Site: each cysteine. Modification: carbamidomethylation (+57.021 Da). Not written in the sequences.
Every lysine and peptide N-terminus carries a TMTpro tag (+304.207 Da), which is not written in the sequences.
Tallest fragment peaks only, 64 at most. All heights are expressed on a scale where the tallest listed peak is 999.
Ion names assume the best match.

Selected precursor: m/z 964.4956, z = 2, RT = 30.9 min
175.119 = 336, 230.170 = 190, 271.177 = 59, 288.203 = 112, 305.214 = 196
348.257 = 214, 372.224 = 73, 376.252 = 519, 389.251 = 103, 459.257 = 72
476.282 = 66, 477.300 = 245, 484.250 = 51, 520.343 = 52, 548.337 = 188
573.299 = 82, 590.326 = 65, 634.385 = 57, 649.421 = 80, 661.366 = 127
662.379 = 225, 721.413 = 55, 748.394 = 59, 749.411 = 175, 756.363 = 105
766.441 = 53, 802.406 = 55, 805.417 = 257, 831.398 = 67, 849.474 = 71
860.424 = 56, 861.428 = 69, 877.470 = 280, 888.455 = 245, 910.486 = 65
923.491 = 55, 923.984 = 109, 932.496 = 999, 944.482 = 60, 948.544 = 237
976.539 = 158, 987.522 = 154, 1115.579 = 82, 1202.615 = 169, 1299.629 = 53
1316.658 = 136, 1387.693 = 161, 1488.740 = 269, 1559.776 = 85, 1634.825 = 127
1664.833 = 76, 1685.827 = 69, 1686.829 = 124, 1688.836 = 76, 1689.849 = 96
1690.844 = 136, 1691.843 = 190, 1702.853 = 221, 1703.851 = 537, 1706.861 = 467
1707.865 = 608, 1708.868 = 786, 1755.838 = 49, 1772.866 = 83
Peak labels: 175.12 y1 | 288.20 y2 | 389.25 y3 | 476.28 y4 | 590.33 y5 | 661.37 y6 | 748.39 y7 | 805.42 y8 | 376.25 b1 | 477.30 b2 | 548.34 b3 | 662.38 b4 | 749.41 b5 | 877.47 b6 | 976.54 b7 | 271.18 y2-NH3 | 372.22 y3-NH3 | 459.26 y4-NH3 | 573.30 y5-NH3 | 888.46 y9-CH4SO | 987.52 y10-CH4SO | 1115.58 y11-CH4SO | 1202.62 y12-CH4SO | 1316.66 y13-CH4SO | 1387.69 y14-CH4SO | 1488.74 y15-CH4SO | 348.26 a1 | 520.34 a3 | 634.39 a4 | 721.41 a5 | 849.47 a6 | 948.54 a7 | 932.50 prec-CH4SO++ | 305.21 tag ion
Ranked matches:
  ATANSQVM(ox)GSANSTLR (prob. 99%)
PTMs: oxidation on M8; Calculated monoisotopic mass: 1926.9754 Da; Explained intensity: 57%; Cleavages seen: 15 of 15; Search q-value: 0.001; Observed mass: 1926.977 Da

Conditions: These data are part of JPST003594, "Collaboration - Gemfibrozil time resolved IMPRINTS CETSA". Sample from Homo sapiens. The proteins had been digested by trypsin. How were the spectra acquired? On Q Exactive, using HCD.